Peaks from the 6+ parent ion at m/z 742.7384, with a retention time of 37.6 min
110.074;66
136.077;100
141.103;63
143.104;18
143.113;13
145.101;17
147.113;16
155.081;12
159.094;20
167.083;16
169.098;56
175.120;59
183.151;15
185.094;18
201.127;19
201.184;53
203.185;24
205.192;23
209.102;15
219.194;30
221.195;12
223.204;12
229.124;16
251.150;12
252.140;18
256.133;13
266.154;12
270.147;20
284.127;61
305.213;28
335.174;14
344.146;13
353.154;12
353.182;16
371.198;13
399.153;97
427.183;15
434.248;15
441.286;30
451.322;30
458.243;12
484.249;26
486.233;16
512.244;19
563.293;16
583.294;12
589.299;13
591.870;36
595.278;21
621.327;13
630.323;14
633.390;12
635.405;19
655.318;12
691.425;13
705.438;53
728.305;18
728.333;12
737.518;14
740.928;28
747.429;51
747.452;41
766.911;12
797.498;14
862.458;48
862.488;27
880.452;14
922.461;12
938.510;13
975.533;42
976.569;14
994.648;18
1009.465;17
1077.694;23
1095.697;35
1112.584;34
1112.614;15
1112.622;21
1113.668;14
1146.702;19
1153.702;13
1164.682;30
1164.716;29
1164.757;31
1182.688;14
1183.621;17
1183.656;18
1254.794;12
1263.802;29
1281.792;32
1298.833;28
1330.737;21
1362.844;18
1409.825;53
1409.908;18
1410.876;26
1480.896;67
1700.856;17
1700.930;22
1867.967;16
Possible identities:
1. [iTRAQ8plex]-K[iTRAQ8plex]GSITSVQAIYVPADDLTDPAPATTFAHLDATTVLSR | almost certain, 99%
Formula: C184[13C]14H320N50[15N]2O63
Theoretical neutral mass: 4450.3845 Da
Intensity explained: 43%
Backbone bonds with an ion: 18 of 36
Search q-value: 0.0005
Observed mass: 4450.387 Da
Annotated peaks: 175.120 y1 +R | 747.429 y7 | 862.458 y8 +D | 975.533 y9 +L | 1112.614 y10 +H | 1183.656 y11 +A | 1330.737 y12 +F | 766.911 y14^2+ +TT | 1700.930 y16 +PA | 737.518 b1 +[iTRAQ8plex]-K[iTRAQ8plex] | 441.286 b3^2+ +GS | 994.648 b4 +I | 1095.697 b5 +T | 591.870 b6^2+ +S | 1281.792 b7 +V | 705.438 b8^2+ +Q | 1480.896 b9 +A | 797.498 b10^2+ +I | 1077.694 b5-H2O | 1164.716 b6-H2O | 1263.802 b7-H2O | 270.147 int. PAT | 284.127 int. PAD | 344.146 int. DDL | 399.153 int. PADD | 589.299 int. PATTFA | 110.074 H immonium | 136.077 Y immonium | 305.213 cleaved tag

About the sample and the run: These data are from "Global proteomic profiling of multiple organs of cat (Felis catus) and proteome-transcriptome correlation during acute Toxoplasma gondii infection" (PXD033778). organism=Felis catus. Sample conditions: time: 7 days post-infection. Digestion protease: trypsin. Instrument: TripleTOF 5600.